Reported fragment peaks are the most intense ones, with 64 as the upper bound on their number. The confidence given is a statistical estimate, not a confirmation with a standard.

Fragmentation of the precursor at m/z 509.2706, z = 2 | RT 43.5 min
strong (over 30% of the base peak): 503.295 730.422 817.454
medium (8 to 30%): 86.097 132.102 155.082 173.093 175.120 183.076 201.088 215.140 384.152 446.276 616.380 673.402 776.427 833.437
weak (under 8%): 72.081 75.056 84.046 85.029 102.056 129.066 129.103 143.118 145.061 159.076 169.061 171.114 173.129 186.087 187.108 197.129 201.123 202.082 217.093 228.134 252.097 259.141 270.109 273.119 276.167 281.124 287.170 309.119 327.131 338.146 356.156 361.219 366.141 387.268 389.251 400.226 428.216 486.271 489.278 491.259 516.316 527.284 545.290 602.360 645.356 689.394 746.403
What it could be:
  EASGGLGGLTR 99%
Modifications: none; Formula: C41H72N14O16; Monoisotopic mass: 1016.5251 Da; Precursor mass error: +1.5 ppm; Intensity explained: 74%; Bond coverage: 9 of 10; Source protein: Threonine--tRNA ligase, mitochondrial (TARS2, Q9BW92); Protein positions: 440-450; Taxon: Homo sapiens; Neutral mass: 1016.527 Da; Residues whose order the peaks leave open: E1-A2
Explained peaks: y1 175.120; y2 276.167; y3 389.251; y4 446.276; y5 503.295; y6 616.380; y7 673.402; y8 730.422; y9 817.454; b2 201.088; y2-NH3 259.141; y5-NH3 486.271; y9-H2O++ 400.226; b2-H2O 183.076; b3-H2O 270.109; b4-H2O 327.131; b5-H2O 384.152; a1 102.056; a2 173.093; GL-CO internal 143.118; SG internal 145.061; AS internal 159.076; GL internal 171.114; LT-H2O internal 197.129; SGG internal 202.082; LT internal 215.140; GGL internal 228.134; ASGG internal 273.119; immonium E-H2O 84.046; immonium L/I 86.097

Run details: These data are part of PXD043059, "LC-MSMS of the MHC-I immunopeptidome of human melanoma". Sample: Homo sapiens. Recorded for this sample: extract: MHC class I immunoprecipitated peptides. These are peptides measured without any protease digest. Instrument used: orbitrap.